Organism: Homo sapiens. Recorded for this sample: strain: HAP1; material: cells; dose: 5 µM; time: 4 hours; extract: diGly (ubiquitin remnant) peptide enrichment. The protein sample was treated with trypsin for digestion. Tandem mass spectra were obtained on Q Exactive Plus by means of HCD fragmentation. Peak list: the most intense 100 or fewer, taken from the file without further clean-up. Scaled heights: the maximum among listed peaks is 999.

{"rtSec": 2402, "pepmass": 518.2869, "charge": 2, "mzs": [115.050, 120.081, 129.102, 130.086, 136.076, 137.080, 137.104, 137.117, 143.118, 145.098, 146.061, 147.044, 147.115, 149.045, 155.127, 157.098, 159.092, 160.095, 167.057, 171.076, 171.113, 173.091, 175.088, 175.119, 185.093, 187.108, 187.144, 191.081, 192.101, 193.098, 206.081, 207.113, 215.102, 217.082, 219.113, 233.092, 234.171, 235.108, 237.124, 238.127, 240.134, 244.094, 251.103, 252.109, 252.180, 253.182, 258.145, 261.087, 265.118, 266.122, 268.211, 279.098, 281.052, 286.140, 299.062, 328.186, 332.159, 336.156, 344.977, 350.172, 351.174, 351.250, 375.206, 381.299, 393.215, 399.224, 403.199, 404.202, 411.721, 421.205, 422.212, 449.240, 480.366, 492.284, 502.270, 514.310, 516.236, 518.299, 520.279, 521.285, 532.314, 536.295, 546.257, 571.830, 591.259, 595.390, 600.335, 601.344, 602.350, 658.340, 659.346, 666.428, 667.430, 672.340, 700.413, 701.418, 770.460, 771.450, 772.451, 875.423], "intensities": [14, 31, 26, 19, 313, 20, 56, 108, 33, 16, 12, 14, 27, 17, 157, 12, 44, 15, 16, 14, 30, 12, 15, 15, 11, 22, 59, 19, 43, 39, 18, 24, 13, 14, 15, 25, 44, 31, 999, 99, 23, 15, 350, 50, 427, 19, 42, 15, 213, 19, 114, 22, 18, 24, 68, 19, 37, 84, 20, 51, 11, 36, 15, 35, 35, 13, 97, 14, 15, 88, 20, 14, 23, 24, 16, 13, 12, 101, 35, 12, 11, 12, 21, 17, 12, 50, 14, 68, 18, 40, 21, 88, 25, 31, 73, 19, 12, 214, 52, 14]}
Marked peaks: 237.124 a2, 252.180 y2, 251.103 SY internal, 136.076 Y immonium, 771.450 y7, 265.118 b2, 155.127 y1, 137.117 y1-H2O, 238.127 a2 isotope, 421.205 YAVS internal, 336.156 b3, 700.413 y6, 601.344 y5, 772.451 y7 isotope, 350.172 VSY internal, 252.109 SY internal isotope, 234.171 y2-H2O, 258.145 AVS internal, 332.159 VSY-H2O internal, 351.250 y3, 143.118 AV-CO internal, 235.108 YA internal, 171.113 AV internal, 233.092 SY-H2O internal, 207.113 YA-CO internal, 240.134 AVS-H2O internal, 187.108 VS internal, 422.212 YAVS internal isotope, 137.080 Y immonium isotope, 266.122 b2 isotope, 253.182 y2 isotope, 701.418 y6 isotope, 602.350 y5 isotope, 449.240 VSYV internal, 514.310 y4, 351.174 VSY internal isotope
Hits: {"TYAVSYVPK[Label:13C(6)15N(2)]": "almost certain, 99%"}
Calculated monoisotopic mass: 1034.5528 Da
Mass error: +6.2 ppm
Bonds covered: 7 of 8
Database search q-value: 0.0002
Source protein: Filamin-C (FLNC, Q14315)
Neutral mass: 1034.559 Da
Residues the ladder does not order: T1-Y2